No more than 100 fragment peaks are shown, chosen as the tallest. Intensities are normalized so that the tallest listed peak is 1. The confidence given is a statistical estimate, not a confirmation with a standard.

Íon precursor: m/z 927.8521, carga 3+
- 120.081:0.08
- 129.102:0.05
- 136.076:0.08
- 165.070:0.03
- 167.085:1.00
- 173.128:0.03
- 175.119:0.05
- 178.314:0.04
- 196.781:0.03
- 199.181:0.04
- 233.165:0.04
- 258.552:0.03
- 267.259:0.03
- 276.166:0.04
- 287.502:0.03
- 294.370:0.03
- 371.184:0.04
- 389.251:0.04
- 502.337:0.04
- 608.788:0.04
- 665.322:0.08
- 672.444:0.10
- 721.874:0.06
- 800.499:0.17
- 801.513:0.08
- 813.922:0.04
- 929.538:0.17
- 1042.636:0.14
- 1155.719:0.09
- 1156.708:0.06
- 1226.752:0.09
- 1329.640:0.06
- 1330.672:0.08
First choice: NGPVAM[+15.9949]VGSAAMGGILLALIEGAGILLTR, probability 0.50; or NGPVAMVGSAAM[+15.9949]GGILLALIEGAGILLTR, probability 0.40
Same sequence; the site is what is uncertain.
Protein match: Mitochondrial import inner membrane translocase subunit Tim17-A (TIMM17A, Q99595); Protein's organism: Homo sapiens
Assignments, assuming the first:
  929.54 y9+
  800.50 y8+
  1042.64 y10+
  672.44 y6+
  1155.72 y11+
  1226.75 y12+
  1329.64 b15+
  175.12 y1+
  502.34 y4+
  276.17 y2+
  389.25 y3+

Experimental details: Sample from Homo sapiens. Digest: trypsin. Instrument: Orbitrap Fusion Lumos; fragmentation: HCD.